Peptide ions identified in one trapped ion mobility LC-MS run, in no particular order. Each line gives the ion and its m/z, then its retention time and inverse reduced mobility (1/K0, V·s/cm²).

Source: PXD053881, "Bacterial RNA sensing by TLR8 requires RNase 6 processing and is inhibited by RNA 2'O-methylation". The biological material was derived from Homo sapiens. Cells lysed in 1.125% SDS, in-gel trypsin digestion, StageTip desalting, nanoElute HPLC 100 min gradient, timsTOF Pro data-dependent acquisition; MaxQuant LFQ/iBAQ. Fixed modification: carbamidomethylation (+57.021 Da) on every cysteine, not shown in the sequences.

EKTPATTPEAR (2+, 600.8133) RT 6.4 min; 1/K0 = 0.907
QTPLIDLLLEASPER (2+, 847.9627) RT 95.4 min; 1/K0 = 1.113
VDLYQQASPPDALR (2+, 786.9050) RT 52.1 min; 1/K0 = 1.022
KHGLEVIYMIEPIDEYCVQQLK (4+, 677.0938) RT 79.2 min; 1/K0 = 0.902
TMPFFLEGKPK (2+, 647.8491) RT 53.8 min; 1/K0 = 0.995
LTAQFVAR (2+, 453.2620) RT 26.4 min; 1/K0 = 0.793
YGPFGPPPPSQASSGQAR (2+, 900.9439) RT 39.0 min; 1/K0 = 1.099
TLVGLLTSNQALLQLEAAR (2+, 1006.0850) RT 88.4 min; 1/K0 = 1.197
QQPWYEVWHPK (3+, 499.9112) RT 61.4 min; 1/K0 = 0.757
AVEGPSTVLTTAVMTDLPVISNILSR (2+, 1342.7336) RT 95.3 min; 1/K0 = 1.417
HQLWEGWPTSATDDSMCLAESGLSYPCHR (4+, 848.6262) RT 79.3 min; 1/K0 = 1.008
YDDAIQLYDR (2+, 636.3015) RT 45.1 min; 1/K0 = 0.923
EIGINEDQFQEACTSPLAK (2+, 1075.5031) RT 64.4 min; 1/K0 = 1.213
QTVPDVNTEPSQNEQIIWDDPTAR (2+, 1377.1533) RT 68.1 min; 1/K0 = 1.347
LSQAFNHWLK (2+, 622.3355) RT 45.0 min; 1/K0 = 0.956
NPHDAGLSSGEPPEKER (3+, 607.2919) RT 7.8 min; 1/K0 = 0.853
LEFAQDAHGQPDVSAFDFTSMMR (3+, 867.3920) RT 83.0 min; 1/K0 = 0.966
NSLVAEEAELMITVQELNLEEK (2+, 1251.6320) RT 92.5 min; 1/K0 = 1.331
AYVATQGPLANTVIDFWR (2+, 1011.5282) RT 87.5 min; 1/K0 = 1.165
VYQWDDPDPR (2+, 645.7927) RT 38.4 min; 1/K0 = 0.929
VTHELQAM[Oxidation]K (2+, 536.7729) RT 4.5 min; 1/K0 = 0.849
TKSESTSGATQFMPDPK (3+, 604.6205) RT 27.5 min; 1/K0 = 0.851
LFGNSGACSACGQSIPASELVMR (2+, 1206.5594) RT 70.0 min; 1/K0 = 1.243
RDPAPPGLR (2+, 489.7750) RT 10.8 min; 1/K0 = 0.787
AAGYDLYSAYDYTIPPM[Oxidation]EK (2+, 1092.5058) RT 72.2 min; 1/K0 = 1.182
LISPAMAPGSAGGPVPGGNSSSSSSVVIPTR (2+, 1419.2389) RT 67.3 min; 1/K0 = 1.367
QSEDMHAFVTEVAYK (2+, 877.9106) RT 53.9 min; 1/K0 = 1.099
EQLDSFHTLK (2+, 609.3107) RT 28.1 min; 1/K0 = 0.943
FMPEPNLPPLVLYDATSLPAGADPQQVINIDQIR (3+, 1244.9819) RT 93.0 min; 1/K0 = 1.153
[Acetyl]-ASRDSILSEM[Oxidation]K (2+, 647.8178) RT 30.7 min; 1/K0 = 0.966
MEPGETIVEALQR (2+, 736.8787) RT 71.6 min; 1/K0 = 0.978
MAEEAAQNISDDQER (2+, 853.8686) RT 29.7 min; 1/K0 = 1.052
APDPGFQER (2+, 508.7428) RT 14.3 min; 1/K0 = 0.813
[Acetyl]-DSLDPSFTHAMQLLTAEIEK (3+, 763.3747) RT 93.8 min; 1/K0 = 0.989
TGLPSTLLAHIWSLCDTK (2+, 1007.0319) RT 86.7 min; 1/K0 = 1.225
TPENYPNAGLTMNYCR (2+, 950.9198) RT 49.3 min; 1/K0 = 1.111
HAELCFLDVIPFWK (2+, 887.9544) RT 90.0 min; 1/K0 = 1.087
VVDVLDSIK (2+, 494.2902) RT 56.4 min; 1/K0 = 0.845
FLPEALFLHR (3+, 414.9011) RT 71.1 min; 1/K0 = 0.744
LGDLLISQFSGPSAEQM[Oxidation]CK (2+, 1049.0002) RT 72.7 min; 1/K0 = 1.182
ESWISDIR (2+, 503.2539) RT 50.8 min; 1/K0 = 0.843
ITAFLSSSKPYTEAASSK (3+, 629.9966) RT 41.7 min; 1/K0 = 0.874
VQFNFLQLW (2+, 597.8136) RT 95.3 min; 1/K0 = 0.881
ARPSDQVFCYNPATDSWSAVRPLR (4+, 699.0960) RT 66.9 min; 1/K0 = 0.944
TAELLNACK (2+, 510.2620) RT 19.2 min; 1/K0 = 0.833
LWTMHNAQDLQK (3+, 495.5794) RT 33.8 min; 1/K0 = 0.761
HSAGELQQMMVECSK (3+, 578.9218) RT 37.5 min; 1/K0 = 0.737
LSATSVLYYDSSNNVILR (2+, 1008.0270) RT 75.7 min; 1/K0 = 1.194
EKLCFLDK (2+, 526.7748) RT 29.8 min; 1/K0 = 0.835
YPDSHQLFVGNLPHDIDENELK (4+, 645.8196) RT 68.2 min; 1/K0 = 0.930
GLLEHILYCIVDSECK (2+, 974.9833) RT 90.8 min; 1/K0 = 1.171
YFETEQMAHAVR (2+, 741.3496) RT 32.9 min; 1/K0 = 1.064
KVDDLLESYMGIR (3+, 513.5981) RT 73.4 min; 1/K0 = 0.821
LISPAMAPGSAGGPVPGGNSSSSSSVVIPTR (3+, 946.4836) RT 67.3 min; 1/K0 = 1.175
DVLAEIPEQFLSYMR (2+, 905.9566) RT 93.5 min; 1/K0 = 1.097